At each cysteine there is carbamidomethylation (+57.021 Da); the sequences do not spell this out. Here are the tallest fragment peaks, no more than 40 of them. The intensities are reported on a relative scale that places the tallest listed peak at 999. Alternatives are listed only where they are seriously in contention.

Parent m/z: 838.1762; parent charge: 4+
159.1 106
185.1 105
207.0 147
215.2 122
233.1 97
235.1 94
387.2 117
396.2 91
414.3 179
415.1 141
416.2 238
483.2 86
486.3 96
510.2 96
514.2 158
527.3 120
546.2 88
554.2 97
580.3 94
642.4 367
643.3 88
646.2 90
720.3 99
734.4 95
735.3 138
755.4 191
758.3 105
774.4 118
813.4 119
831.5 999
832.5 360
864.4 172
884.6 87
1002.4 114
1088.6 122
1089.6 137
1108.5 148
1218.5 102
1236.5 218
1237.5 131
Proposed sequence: AYGTDKVEDGAEPGPYVQIGTLGSIPSTQLASK
Conf.: 90%
Monoisotopic mass: 3348.6725 Da
Explained intensity: 50%
Bond coverage: 9 of 32
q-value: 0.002
Protein match: Uncharacterized protein (CHLRE_02g081250v5, A0A2K3E0L8)
Organism: Chlamydomonas reinhardtii
Residues the ladder does not order: A1-Y2, G3-V7, D9-A11, P13-L22, G23-I25, S27-T28, Q29-K33
Assignments: [(207.0, "a2"), (235.1, "b2"), (416.2, "y8++"), (546.2, "y5"), (554.2, "b11++"), (734.4, "y7"), (735.3, "b7"), (813.4, "y8-H2O"), (831.5, "y8"), (832.5, "y8 iso1"), (864.4, "b8"), (1088.6, "y11"), (1218.5, "b12-H2O"), (1236.5, "b12"), (1237.5, "b12 iso1")]

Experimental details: Species: Chlamydomonas reinhardtii. The sample: material: cells; genotype: expressing Venus-3xFLAG-tagged chloroplast protein; treatment: anti-FLAG affinity purification; medium: TP medium, air bubbling, 150 umol photons m-2 s-1 light; extract: FLAG pull-down eluate, in-gel tryptic digest. Cleavage enzyme: trypsin. Spectrometer: Orbitrap Fusion Lumos. Fragment tolerance: 0.5 m/z.